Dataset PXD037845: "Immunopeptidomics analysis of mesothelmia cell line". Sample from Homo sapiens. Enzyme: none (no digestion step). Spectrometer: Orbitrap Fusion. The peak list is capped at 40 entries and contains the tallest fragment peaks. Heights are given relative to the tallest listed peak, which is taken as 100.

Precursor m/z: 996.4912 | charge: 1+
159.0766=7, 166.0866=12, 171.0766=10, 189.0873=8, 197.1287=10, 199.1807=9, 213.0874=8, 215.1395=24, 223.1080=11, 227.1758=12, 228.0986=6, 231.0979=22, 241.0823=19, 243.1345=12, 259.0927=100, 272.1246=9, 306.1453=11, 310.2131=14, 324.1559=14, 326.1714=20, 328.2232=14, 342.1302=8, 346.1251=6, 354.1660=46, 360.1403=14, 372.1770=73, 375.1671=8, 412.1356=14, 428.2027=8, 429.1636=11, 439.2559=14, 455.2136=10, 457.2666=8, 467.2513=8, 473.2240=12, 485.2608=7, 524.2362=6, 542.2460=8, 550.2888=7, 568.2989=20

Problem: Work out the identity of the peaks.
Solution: 166.0866 is y1; 223.1080 is y2; 324.1559 is y3; 259.0927 is b2; 372.1770 is b3; 485.2608 is b4; 306.1453 is y3-H2O; 467.2513 is b4-H2O; 568.2989 is b5-H2O; 231.0979 is a2; 457.2666 is a4; 159.0766 is int TG; 171.0766 is int TS-H2O; 189.0873 is int TS; 197.1287 is int LT-H2O; 199.1807 is int LL-CO; 215.1395 is int LT; 227.1758 is int LL; 243.1345 is int EL; 310.2131 is int LLT-H2O; 328.2232 is int LLT

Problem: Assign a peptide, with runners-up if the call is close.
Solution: EELLTSTGF
Probability: 0.99

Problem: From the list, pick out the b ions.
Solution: b2, b3 and b4.

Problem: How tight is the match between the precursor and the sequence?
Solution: Expected m/z 996.4884; deviation +2.8 ppm.